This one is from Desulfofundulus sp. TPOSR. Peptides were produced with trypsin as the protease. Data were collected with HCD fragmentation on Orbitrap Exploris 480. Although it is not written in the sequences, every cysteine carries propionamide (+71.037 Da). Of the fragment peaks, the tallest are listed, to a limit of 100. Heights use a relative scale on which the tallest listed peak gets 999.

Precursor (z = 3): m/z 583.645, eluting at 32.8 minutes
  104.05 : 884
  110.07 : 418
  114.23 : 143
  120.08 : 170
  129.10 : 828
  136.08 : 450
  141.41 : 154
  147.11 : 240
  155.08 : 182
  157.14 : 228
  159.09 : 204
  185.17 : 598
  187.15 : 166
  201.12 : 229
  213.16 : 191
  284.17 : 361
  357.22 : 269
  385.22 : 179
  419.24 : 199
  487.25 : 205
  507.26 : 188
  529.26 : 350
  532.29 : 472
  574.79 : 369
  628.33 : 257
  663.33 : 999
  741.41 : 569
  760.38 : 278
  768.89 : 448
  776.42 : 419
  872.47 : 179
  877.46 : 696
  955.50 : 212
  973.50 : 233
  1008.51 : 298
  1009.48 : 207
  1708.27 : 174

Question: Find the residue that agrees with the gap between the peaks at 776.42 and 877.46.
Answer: Between the peaks lies a gap of 101.04, matching threonine (T), for which the residue mass is 101.05.

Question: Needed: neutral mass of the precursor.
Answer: M = (m/z − 1.00728) × 3 = 1747.913 Da.

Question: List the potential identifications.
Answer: VLKDDGIMTIMFTHK
Confidence: 99%

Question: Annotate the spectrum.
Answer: y5 = 663.33, Imm-M = 104.05, y1-H2O = 129.10, y7 = 877.46, a2 = 185.17, b7 = 741.41, y4 = 532.29, y13^2+ = 768.89, y6 = 776.42, Imm-H = 110.07, y2 = 284.17, y8 = 1008.51, y13-NH3^2+ = 760.38, int LKD = 357.22, b6 = 628.33, y1 = 147.11, b9 = 973.50, b9-H2O = 955.50, b9^2+ = 487.25, b2 = 213.16, y3 = 385.22, b8 = 872.47, Imm-F = 120.08

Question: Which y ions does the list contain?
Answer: y1, y2, y3, y4, y5, y6, y7, y8 and y13.